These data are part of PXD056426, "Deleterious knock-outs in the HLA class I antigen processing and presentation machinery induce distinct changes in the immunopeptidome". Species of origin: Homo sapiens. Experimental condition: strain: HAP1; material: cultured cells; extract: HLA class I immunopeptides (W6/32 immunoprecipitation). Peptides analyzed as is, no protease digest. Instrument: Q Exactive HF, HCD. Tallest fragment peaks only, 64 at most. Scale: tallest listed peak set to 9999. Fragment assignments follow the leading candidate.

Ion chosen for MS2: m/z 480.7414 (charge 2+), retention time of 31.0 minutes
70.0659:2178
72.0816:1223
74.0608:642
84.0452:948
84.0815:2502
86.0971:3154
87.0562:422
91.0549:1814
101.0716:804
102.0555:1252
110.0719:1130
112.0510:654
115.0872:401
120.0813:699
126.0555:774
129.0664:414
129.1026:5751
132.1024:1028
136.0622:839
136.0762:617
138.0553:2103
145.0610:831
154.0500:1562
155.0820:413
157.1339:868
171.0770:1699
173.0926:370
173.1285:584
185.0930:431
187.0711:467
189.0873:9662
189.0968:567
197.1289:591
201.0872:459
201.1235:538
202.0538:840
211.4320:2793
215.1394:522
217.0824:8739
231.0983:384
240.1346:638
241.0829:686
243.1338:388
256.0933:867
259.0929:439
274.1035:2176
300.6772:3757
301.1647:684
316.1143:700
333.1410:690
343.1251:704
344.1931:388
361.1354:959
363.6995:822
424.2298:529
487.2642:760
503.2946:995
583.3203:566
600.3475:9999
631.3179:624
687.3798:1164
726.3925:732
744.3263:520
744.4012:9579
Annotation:
* 132.1024 = y(1) +L
* 503.2946 = y(4) +SQR
* 600.3475 = y(5) +P
* 300.6772 = y(5) 2+
* 687.3798 = y(6) +S
* 344.1931 = y(6) 2+
* 744.4012 = y(7) +G
* 217.0824 = b(2) +SE
* 274.1035 = b(3) +G
* 361.1354 = b(4) +S
* 583.3203 = y(5)-NH3
* 726.3925 = y(7)-H2O
* 363.6995 = y(7)-H2O 2+
* 256.0933 = b(3)-H2O
* 343.1251 = b(4)-H2O
* 189.0873 = a(2)
* 333.1410 = a(4)
* 145.0610 = int GS
* 185.0930 = int SP
* 187.0711 = int EG
* 70.0659 = immonium P
* 84.0452 = immonium E-H2O
* 86.0971 = immonium L/I
* 101.0716 = immonium Q
* 102.0555 = immonium E
Peptide: SEGSPSQRL, secure, 99%
Mods: none | Theoretical neutral mass: 959.4672 Da | Intensity explained: 62% | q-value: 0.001 | Order not fixed by the main ion series: S1-E2, S6-R8